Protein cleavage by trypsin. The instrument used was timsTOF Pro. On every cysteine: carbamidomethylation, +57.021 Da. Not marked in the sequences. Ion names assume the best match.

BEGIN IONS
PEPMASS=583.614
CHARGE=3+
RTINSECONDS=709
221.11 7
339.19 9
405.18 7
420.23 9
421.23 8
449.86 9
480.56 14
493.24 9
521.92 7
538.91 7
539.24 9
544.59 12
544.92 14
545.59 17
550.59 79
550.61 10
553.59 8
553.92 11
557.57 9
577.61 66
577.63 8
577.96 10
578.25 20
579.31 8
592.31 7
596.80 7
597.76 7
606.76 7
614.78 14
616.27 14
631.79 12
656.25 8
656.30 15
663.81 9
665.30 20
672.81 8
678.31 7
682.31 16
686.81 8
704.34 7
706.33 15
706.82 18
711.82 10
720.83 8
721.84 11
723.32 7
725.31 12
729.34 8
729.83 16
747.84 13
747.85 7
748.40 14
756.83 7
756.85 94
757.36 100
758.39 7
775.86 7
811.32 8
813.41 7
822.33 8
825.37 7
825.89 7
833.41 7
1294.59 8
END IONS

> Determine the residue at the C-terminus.
It is lysine (K).

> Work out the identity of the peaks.
- y3 +ICK, 420.23
- y6^2 +QCT, 405.18
- y11^2, 706.33
- y12^2 +T, 756.85
- y13^2 +H, 825.37
- y13^3, 550.59
- b10^2, 614.78
- b11^2 +T, 665.30
- b12^2 +I, 721.84
- y12-H2O^2, 747.84
- b11-H2O^2, 656.30
- prec-H2O^3, 577.61
- y12^2 iso1, 757.36

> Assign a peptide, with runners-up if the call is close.
VHTGERPYQCTICK
Estimated probability: 99%
Other possibilities: -